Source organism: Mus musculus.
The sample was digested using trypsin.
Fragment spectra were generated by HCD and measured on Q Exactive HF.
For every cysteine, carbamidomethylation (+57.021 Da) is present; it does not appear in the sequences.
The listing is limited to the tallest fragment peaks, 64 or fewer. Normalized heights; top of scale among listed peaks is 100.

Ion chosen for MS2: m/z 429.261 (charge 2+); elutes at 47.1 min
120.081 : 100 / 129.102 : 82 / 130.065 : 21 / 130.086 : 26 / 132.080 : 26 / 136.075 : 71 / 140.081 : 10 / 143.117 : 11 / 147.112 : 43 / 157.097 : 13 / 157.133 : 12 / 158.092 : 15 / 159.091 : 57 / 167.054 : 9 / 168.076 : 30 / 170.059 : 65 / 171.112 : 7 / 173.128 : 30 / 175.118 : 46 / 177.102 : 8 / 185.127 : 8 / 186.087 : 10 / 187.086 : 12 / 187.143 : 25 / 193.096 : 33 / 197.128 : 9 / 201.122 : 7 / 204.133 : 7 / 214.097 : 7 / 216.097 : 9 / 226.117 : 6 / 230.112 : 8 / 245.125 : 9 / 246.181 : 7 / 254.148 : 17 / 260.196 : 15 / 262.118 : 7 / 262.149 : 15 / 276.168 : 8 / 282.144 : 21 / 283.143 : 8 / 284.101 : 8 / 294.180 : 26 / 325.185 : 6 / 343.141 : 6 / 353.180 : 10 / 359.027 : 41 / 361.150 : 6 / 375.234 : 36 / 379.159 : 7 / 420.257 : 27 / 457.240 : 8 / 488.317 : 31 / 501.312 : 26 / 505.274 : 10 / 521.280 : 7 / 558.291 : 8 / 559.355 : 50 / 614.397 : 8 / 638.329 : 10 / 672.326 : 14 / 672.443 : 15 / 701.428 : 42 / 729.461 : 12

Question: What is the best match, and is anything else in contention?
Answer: QGIALLSR (confidence 99%)

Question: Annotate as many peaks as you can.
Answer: a2+ at 158.092, b2-H2O+ at 168.076, y1+ at 175.118, b2+ at 186.087, y2-NH3+ at 245.125, y2+ at 262.149, b3-NH3+ at 282.144, b4-NH3+ at 353.180, y3+ at 375.234, prec-H2O++ at 420.257, y4+ at 488.317, y5+ at 559.355, y6+ at 672.443, y7+ at 729.461

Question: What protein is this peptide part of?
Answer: Sorting nexin-30 (Snx30, Q8CE50), residues 214 to 221.

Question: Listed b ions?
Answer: b2.

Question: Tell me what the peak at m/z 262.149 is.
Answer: For m/z 262.149, the assignment is y2+: the last 2 residues (SR), charge 1+.